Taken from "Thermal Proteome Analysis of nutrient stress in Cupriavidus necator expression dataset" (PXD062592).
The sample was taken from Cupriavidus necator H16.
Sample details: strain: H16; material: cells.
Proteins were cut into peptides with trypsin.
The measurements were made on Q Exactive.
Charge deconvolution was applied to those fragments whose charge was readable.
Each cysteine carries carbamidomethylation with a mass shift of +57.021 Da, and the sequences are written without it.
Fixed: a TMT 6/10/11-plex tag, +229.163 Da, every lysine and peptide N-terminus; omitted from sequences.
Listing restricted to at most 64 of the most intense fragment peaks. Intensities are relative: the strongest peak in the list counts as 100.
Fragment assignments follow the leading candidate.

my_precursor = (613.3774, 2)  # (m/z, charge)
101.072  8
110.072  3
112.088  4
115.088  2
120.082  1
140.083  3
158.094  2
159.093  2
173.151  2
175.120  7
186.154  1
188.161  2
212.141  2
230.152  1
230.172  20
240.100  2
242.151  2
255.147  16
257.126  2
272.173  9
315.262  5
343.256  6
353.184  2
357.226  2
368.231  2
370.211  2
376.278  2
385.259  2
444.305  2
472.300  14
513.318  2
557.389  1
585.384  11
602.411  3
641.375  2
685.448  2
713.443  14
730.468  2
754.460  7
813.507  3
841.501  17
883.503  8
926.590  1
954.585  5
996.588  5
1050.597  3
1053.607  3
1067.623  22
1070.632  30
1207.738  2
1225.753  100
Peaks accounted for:
* 175.120 = y(1) +R
* 272.173 = y(2) +P
* 385.259 = y(3) +L
* 513.318 = y(4) +Q
* 641.375 = y(5) +Q
* 754.460 = y(6) +L
* 883.503 = y(7) +E
* 343.256 = b(1) +L
* 472.300 = b(2) +E
* 585.384 = b(3) +L
* 713.443 = b(4) +Q
* 841.501 = b(5) +Q
* 954.585 = b(6) +L
* 158.094 = y(1)-NH3
* 255.147 = y(2)-NH3
* 368.231 = y(3)-NH3
* 315.262 = a(1)
* 444.305 = a(2)
* 557.389 = a(3)
* 685.448 = a(4)
* 813.507 = a(5)
* 926.590 = a(6)
* 1225.753 = precursor
* 370.211 = internal LQQ
* 101.072 = Imm-Q
* 112.088 = Imm-R-NH3
* 230.172 = tag ion
Matches:
  LELQQLPR (99%)
PTMs: only the fixed ones
Formula: C52[13C]4H97N14[15N]O15
Precursor error: +0.8 ppm
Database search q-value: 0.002
Protein: Small ribosomal subunit protein uS14 (rpsN, Q0K632)
Stretches of unproven order: none